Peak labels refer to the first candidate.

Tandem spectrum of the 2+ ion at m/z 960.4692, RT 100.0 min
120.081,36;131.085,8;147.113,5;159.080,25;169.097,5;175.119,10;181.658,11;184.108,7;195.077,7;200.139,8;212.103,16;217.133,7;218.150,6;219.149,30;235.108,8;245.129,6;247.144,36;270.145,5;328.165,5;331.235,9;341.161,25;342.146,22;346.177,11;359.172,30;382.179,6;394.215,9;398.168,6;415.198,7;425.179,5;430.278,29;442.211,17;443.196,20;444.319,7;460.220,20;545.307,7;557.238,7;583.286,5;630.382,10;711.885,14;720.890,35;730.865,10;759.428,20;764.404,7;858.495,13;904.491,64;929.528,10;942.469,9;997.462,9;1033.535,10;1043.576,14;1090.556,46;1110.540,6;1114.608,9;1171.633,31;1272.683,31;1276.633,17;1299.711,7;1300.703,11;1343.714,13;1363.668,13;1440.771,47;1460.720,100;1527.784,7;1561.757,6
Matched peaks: 175.119 (y1+) | 430.278 (y4+) | 545.307 (y5+) | 904.491 (y8+) | 1033.535 (y9+) | 1090.556 (y10+) | 1276.633 (y11+) | 1363.668 (y12+) | 1460.720 (y13+) | 730.865 (y13++) | 1561.757 (y14+) | 212.103 (b2+) | 359.172 (b3+) | 460.220 (b4+) | 195.077 (b2-NH3+) | 341.161 (b3-H2O+) | 342.146 (b3-NH3+) | 442.211 (b4-H2O+) | 443.196 (b4-NH3+) | 184.108 (a2+) | 217.133 (int PF-CO) | 245.129 (int PF) | 328.165 (int PFT-H2O) | 346.177 (int PFT) | 557.238 (int PSWGE) | 120.081 (immonium F)
Possible peptides: {"NPFTPSWGEPYVDIAAR": "high, 99%"}
Matched intensity: 52%
Taxon: Mycobacterium tuberculosis
Stretches of unproven order: N1-P2, P10-V12, I14-A16
Looks chimeric with: VFFSPATGANAVEGEILAK (2+), giving 147.113 (y1+) | 218.150 (y2+) | 247.144 (b2+) | 331.235 (y3+) | 394.215 (b3+) | 444.319 (y4+) | 630.382 (y6+) | 759.428 (y7+) | 858.495 (y8+) | 929.528 (y9+) | 1043.576 (y10+) | 1114.608 (y11+) | 1171.633 (y12+) | 1272.683 (y13+) | 1343.714 (y14+) | 1440.771 (y15+)

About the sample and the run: The origin of the sample is Mycobacterium tuberculosis H37Rv. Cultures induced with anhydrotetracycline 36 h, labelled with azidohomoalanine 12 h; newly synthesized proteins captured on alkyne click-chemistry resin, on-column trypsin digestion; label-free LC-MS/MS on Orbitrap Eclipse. Protein cleavage by trypsin. The instrument was Orbitrap Eclipse.